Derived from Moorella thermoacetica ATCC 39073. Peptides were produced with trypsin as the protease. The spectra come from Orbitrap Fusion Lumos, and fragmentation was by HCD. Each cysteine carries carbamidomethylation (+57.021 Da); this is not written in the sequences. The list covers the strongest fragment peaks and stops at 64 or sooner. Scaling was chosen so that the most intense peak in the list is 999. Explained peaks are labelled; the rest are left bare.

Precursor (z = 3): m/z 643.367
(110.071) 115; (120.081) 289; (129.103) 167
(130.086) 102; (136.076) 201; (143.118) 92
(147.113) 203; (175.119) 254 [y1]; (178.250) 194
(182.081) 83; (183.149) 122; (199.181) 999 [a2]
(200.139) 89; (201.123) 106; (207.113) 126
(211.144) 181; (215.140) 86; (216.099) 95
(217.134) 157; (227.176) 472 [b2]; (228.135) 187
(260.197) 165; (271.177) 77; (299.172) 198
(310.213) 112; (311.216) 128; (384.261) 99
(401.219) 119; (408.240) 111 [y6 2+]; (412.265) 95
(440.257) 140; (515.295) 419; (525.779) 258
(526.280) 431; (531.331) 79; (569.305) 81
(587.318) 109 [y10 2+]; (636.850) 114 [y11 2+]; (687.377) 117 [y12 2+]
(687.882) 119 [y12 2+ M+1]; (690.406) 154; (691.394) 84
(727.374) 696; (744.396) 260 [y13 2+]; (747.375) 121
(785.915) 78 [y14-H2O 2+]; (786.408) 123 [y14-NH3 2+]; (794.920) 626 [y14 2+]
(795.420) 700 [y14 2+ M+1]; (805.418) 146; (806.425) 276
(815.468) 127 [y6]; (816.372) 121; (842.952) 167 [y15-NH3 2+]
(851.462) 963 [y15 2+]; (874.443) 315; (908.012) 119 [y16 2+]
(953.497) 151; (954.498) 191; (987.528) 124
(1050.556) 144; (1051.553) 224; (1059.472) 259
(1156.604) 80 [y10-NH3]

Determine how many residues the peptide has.
Residues: 17.

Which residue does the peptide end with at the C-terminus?
R, that is, arginine.

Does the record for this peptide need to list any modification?
Nope.

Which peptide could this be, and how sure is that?
  IIITNTVTAADIEELRR - very strong, 99%